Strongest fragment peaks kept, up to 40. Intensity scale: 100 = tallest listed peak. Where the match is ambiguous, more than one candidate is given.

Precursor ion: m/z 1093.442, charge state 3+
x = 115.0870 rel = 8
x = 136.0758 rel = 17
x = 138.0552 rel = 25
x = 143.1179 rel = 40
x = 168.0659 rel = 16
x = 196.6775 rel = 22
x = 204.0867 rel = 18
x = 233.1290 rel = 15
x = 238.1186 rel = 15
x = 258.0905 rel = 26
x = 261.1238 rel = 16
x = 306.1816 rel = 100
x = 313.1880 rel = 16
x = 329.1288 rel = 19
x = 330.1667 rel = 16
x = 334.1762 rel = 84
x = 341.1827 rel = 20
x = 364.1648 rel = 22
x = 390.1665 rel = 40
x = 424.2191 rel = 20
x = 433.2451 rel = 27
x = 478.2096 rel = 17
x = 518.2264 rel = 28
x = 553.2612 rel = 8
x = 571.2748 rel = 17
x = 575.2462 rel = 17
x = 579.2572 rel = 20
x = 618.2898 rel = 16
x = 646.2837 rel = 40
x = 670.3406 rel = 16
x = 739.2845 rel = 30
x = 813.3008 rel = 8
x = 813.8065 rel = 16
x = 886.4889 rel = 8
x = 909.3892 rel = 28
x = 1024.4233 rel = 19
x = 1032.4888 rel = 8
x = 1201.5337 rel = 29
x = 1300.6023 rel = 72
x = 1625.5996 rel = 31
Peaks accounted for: 364.1648 -> y3 +GC(+57.02)K | 478.2096 -> y4 +N | 579.2572 -> y5 +T | 739.2845 -> y6 +C(+57.02) | 909.3892 -> y8 +GL | 1024.4233 -> y9 +D | 1625.5996 -> y14 | 813.3008 -> y14 2+ | 334.1762 -> b2 +(+57.02)-LY | 433.2451 -> b3 +V | 143.1179 -> a1 | 306.1816 -> a2 | 233.1290 -> internal PY-CO | 258.0905 -> internal PC(+57.02) | 261.1238 -> internal PY | 329.1288 -> internal APC(+57.02) | 390.1665 -> internal PYE | 518.2264 -> internal PYEQ | 575.2462 -> internal PYEQG | 646.2837 -> internal PYEQGA | 136.0758 -> imm Y
Top hit: (+57.02)-LYVPYEQGAPC(+57.02)ASC(+57.02)PDNC(+57.02)DDGLC(+57.02)TNGC(+57.02)K (confidence 0.35) / none of these (confidence 0.65)

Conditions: This one is from Homo sapiens. Conditions of this sample: material: sputum. Enzyme: trypsin. MS/MS acquired on Q Exactive HF.